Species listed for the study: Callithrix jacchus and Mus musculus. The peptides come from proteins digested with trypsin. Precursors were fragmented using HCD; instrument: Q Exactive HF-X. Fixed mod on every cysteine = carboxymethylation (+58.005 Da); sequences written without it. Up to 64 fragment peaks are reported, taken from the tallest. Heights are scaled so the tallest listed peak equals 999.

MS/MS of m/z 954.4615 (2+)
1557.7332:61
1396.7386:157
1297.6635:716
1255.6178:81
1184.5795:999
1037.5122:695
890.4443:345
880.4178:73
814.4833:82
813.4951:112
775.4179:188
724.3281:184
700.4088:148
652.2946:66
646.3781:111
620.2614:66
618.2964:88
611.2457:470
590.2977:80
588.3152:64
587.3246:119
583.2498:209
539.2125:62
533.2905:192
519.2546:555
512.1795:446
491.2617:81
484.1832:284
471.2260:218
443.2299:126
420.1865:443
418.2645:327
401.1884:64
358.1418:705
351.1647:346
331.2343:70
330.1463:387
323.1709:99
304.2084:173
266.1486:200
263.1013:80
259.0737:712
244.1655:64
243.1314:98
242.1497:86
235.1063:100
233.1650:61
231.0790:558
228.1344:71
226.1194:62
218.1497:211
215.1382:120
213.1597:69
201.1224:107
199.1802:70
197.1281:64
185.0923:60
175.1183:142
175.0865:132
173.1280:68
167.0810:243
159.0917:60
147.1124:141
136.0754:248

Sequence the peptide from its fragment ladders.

Converting the precursor at m/z 954.4615 (2+) to neutral mass gives 1906.908 Da.

The y series is read from the C-terminus and starts from water plus a proton (19.018):
y1 147.1124: +128.0946 = K
y2 218.1497: +71.0373 = A
y3 331.2343: +113.0846 = L/I
y4 418.2645: +87.0302 = S
y5 533.2905: +115.0260 = D
y6 646.3781: +113.0876 = L/I
y7 775.4179: +129.0398 = E
y8 890.4443: +115.0264 = D
y9 1037.5122: +147.0679 = F
y10 1184.5795: +147.0673 = F
y11 1297.6635: +113.0840 = L/I
y12 1396.7386: +99.0751 = V
The last y ion falls 511.18 short of MH+, which corresponds to an open gap

b series (read from the N-terminus; start 1.007, a proton):
b ion 351.1647: +350.1574 = an open gap
b ion 512.1795: +161.0148 = C(+58.01)
b ion 611.2457: +99.0662 = V
b ion 724.3281: +113.0824 = L/I

Result: {350.1574}CVLFFDELDSLAK, incomplete where a mass is shown. L = Leu or Ile.

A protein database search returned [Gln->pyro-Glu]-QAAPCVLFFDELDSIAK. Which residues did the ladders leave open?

350.1574 = [Gln->pyro-Glu]-QAAP (calculated 350.159)
The whole peptide comes to 1906.902 Da, against 1906.908 measured.

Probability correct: 99%
Peak annotations:
y10	1184.58
y11	1297.66
int PC	259.07
int PCV	358.14
y9	1037.51
int PC-CO	231.08
y9²⁺	519.25
b6	611.25
b5	512.18
b4	351.16
y8	890.44
y4	418.26
a5	484.18
int PCVL	471.23
y2	218.15
a6	583.25
y5	533.29
y7	775.42
b7	724.33
y12	1396.74
y1	147.11
int EL-CO	215.14
y6	646.38
y2-NH3	201.12
int FD-CO	235.11
a4	323.17
int EL	243.13
int PCVLF	618.30
int FD	263.10
y3	331.23
int VL	213.16
a3	226.12
int FFDE	539.21
y13	1557.73